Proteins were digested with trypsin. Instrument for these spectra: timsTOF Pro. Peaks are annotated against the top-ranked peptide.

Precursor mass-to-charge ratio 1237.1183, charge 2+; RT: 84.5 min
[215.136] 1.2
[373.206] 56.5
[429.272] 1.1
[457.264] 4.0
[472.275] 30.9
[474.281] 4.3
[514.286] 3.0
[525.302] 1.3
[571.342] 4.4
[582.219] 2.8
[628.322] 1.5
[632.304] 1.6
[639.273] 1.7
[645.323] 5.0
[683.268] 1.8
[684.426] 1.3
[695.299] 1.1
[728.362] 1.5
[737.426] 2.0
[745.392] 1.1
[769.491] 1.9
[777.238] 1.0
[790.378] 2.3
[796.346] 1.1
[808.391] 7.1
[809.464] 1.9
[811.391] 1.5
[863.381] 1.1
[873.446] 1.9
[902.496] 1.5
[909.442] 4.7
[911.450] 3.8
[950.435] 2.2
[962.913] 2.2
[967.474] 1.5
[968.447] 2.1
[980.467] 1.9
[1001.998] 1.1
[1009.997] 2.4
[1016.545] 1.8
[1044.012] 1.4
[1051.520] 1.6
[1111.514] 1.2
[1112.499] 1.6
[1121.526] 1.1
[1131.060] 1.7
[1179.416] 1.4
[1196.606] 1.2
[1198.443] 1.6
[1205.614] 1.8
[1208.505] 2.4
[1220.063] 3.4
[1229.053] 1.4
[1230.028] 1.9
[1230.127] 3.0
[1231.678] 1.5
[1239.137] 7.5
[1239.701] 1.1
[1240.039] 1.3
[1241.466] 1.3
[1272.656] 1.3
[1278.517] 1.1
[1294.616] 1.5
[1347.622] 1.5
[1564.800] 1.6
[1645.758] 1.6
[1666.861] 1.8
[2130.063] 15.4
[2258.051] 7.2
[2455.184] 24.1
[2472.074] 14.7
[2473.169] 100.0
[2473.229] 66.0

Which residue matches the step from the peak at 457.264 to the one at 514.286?
Difference 57.022, in line with glycine (G) (residue mass 57.021).

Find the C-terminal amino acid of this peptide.
Lysine, i.e. K.

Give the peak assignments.
mz,ion
373.206,y(3)
472.275,y(4)
571.342,y(5)
684.426,y(6)
902.496,y(8)
1016.545,y(9)
1564.800,y(14)
980.467,y(17)^2
2130.063,y(19)
215.136,b(2)
457.264,b(4)
514.286,b(5)
645.323,b(6)
808.391,b(7)
909.442,b(8)
745.392,y(13)-18^2
1121.526,y(20)-17^2
790.378,b(7)-18
1111.514,b(10)-18
429.272,a(4)
2473.229,precursor

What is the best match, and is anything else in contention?
TIEIGMYTGYNTLNM(ox)ALVVPEK
Reliability: 99%

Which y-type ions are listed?
y3, y4, y5, y6, y8, y9, y14, y17 and y19.

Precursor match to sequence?
The m/z calculates to 1237.1213, so the error is -2.4 ppm.

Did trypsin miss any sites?
There are none.

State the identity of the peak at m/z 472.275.
m/z 472.275 is y(4): the last 4 residues (VPEK), charge 1+.